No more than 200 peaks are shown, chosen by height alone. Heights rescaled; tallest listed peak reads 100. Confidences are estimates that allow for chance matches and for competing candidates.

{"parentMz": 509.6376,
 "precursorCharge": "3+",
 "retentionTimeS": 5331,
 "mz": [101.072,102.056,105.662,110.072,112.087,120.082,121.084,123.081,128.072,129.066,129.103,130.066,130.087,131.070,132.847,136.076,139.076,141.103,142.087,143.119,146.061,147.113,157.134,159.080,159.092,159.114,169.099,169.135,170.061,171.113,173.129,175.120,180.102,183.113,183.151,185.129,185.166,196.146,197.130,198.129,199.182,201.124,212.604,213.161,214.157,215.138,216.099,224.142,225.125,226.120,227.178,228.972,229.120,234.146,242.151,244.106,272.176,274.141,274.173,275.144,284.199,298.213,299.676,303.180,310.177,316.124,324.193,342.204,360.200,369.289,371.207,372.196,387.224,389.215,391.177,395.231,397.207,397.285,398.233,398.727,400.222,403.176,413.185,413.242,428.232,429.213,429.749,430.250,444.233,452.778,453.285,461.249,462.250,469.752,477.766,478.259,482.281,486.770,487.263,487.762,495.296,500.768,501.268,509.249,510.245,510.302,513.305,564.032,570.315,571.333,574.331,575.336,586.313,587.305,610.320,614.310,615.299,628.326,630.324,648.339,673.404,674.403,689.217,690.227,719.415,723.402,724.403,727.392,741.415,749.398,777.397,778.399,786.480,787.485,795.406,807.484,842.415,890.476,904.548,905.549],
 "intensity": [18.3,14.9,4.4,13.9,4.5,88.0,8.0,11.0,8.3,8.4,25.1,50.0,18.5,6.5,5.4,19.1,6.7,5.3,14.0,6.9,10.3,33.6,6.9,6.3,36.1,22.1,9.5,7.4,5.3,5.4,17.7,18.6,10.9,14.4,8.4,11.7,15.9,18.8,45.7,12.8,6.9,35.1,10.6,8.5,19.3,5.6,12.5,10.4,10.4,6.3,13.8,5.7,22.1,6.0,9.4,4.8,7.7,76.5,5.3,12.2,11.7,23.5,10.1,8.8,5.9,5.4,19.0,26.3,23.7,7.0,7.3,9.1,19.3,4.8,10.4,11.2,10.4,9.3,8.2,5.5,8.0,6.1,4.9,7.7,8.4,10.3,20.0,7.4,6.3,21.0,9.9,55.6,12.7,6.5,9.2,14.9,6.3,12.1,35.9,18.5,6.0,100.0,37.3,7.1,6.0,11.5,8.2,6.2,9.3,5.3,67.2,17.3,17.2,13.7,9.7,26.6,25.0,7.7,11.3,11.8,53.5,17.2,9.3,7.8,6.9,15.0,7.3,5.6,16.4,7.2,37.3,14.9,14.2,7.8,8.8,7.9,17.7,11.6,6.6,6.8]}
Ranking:
#1 EVLASQLLVLTGQR [99%]
Molecular formula: C67H119N19O21
Bond coverage: 11 of 13
Neutral mass: 1525.891 Da
Peak annotations:
175.12: y1
303.18: y2
360.20: y3
461.25: y4
574.33: y5
673.40: y6
786.48: y7
229.12: b2
342.20: b3
413.24: b4
628.33: b6
741.42: b7
324.19: b3-H2O
395.23: b4-H2O
610.32: b6-H2O
723.40: b7-H2O
102.06: a1
201.12: a2
284.20: internal-VLA
400.22: internal-LASQ
101.07: immonium Q
112.09: immonium R-NH3
462.25: y4 13C
575.34: y5 13C
674.40: y6 13C
724.40: b7-H2O 13C
787.49: y7 13C

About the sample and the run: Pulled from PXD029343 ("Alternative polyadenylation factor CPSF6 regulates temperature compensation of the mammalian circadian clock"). In terms of species, the sample is from Homo sapiens. Proteins were subjected to digestion with trypsin. Fragmentation: HCD; instrument: Q Exactive HF.